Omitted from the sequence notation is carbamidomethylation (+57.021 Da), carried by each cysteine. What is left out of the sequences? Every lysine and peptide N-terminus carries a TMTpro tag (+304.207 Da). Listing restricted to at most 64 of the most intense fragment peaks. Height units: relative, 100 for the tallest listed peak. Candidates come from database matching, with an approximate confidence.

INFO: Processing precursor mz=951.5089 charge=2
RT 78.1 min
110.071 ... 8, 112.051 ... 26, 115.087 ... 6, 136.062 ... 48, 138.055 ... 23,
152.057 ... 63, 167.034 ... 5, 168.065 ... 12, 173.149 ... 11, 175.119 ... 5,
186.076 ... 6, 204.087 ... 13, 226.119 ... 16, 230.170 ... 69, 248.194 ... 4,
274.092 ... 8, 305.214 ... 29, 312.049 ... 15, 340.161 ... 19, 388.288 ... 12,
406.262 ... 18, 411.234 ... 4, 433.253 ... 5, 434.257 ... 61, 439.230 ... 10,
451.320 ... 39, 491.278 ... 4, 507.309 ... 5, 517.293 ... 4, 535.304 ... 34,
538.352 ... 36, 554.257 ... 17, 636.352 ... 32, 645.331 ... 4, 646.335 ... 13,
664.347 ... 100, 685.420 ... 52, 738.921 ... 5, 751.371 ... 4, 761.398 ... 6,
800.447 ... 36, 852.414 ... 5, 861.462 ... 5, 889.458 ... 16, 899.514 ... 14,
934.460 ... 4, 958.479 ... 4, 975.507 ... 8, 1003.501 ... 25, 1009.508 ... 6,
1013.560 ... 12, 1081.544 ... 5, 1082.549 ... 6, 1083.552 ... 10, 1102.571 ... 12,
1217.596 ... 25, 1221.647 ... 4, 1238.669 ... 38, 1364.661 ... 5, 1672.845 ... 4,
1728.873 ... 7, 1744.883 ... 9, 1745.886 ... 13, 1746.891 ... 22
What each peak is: internal PQ at 226.119, intact tag at 305.214, internal PQN at 340.161, a1 at 406.262, b1 at 434.257, internal PQNV at 439.230, y1 at 451.320, a2 at 507.309, b2-H2O at 517.293, b2 at 535.304, y2 at 538.352, internal PQNVD at 554.257, a3 at 636.352, b3-H2O at 646.335, b3 at 664.347, y3 at 685.420, b4 at 761.398, y4 at 800.447, a5 at 861.462, b5 at 889.458, y5 at 899.514, a6 at 975.507, b6 at 1003.501, y6 at 1013.560, b7 at 1102.571, b8 at 1217.596, y8-NH3 at 1221.647, y8 at 1238.669, b9 at 1364.661
Likeliest peptide: ETEPQNVDFSK
Estimated probability: 99%
Molecular formula: C71[13C]14H134N16[15N]4O28 | Precursor error: +0.3 ppm | Backbone bonds with an ion: 10 of 10 | Taxon: Homo sapiens

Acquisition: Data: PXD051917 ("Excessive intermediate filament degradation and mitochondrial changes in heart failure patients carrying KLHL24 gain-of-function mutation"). Material from Homo sapiens was analysed. The sample was digested using trypsin. These are HCD spectra acquired on Orbitrap Exploris 480.